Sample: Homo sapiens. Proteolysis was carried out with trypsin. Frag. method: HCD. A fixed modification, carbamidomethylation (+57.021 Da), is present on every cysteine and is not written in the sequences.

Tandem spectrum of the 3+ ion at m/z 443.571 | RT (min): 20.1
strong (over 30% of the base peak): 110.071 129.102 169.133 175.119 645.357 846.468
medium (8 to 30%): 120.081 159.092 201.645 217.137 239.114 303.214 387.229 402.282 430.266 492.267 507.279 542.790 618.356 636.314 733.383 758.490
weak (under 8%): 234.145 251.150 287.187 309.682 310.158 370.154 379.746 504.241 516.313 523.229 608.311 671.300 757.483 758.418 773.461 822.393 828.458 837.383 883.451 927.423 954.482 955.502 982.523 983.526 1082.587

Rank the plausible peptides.
* LMTHLDTDVKR | 99%

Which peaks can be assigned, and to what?
175.119 (y1), 110.071 (immonium H), 846.468 (y7), 733.383 (y6), 492.267 (y8^2+), 239.114 (TH internal), 217.137 (a2), 201.645 (y3^2+), 542.790 (y9^2+), 402.282 (y3), 618.356 (y5), 303.214 (y2), 608.311 (y10^2+), 370.154 (MTH internal), 309.682 (y5^2+), 251.150 (HL internal), 983.526 (y8), 828.458 (y7-H2O), 927.423 (b8)

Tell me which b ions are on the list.
b8.

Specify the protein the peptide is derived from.
Chaperone Ric-8A (RIC8A, Q9NPQ8), residues 380 to 390.